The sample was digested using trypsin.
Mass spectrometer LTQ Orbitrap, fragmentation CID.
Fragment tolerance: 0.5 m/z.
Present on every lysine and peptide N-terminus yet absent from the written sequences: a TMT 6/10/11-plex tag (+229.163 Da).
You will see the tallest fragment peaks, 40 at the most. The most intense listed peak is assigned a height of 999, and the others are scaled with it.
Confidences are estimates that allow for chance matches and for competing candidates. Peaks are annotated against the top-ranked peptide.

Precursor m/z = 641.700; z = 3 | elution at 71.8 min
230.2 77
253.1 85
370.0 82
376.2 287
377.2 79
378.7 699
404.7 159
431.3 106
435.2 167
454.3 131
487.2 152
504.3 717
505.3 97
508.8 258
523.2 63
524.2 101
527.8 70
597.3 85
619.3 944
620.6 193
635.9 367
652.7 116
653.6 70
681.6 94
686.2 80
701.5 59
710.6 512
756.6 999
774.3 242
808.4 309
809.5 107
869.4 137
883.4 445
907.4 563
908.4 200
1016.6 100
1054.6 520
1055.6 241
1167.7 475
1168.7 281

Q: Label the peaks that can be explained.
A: 376.2 is y(1), 378.7 is y(4)²⁺, 404.7 is b(5)²⁺, 435.2 is y(5)²⁺, 454.3 is b(6)²⁺, 487.2 is y(2)-NH3, 504.3 is y(2), 505.3 is y(2) M+1, 508.8 is y(6)²⁺, 524.2 is b(2), 527.8 is b(7)²⁺, 619.3 is y(3), 635.9 is precursor-H2O³⁺, 652.7 is b(9)²⁺, 701.5 is b(10)-H2O²⁺, 710.6 is b(10)²⁺, 774.3 is b(11)²⁺ or y(11)²⁺, 808.4 is b(5), 809.5 is b(5) M+1, 869.4 is y(5), 907.4 is b(6), 908.4 is b(6) M+1, 1016.6 is y(6), 1054.6 is b(7), 1055.6 is b(7) M+1, 1167.7 is b(8), 1168.7 is b(8) M+1

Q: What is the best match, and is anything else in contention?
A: FFLNGVFIHDQK
Probability correct: 0.99

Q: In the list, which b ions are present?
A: b2, b5, b6, b7, b8, b9 and b10.